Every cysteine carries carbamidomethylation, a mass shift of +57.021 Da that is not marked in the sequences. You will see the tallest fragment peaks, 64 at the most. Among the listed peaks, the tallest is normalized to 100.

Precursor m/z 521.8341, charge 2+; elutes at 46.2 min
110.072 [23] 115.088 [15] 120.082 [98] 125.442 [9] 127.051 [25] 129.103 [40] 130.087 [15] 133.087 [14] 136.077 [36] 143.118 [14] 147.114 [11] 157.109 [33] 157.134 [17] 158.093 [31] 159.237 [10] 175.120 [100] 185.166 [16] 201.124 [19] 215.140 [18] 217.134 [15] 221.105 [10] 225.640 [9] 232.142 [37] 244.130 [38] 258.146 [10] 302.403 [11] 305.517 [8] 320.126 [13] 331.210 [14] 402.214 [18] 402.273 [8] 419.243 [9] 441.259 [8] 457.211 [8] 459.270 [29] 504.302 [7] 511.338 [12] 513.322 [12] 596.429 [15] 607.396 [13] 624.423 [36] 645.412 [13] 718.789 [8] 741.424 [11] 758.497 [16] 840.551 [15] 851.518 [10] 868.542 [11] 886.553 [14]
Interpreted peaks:
- 120.08: immonium F
- 157.11: y1-H2O
- 158.09: y1-NH3
- 175.12: y1
- 402.21: y3-NH3
- 419.24: y3
- 511.34: b4
- 513.32: parent-NH3²⁺
- 596.43: a5
- 607.40: b5-NH3
- 624.42: b5
- 645.41: y5
- 758.50: y6
- 840.55: a7
- 851.52: b7-NH3
- 868.54: b7
- 886.55: y7
Proposed peptide: RQILLPFR
Confidence in the match: confident, 99%
PTMs: none | Calculated mass: 1041.6447 Da | Mass error: +8.5 ppm | Backbone bonds with an ion: 6 of 7 | Observed mass: 1041.654 Da

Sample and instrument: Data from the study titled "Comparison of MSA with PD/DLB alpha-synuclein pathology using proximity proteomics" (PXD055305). The sample originates from Homo sapiens. BAR proximity biotinylation on striatal and midbrain sections; streptavidin magnetic bead capture; in-gel trypsin digestion; LC-MS/MS on Orbitrap Fusion; quantified by MaxQuant LFQ and Scaffold total normalized spectra. Recorded for this sample: material: post-mortem brain sections (striatum and midbrain, pooled); extract: streptavidin bead capture of BAR-biotinylated proteins. Digestion was done with trypsin. Instrument: Orbitrap Fusion; fragmentation: HCD.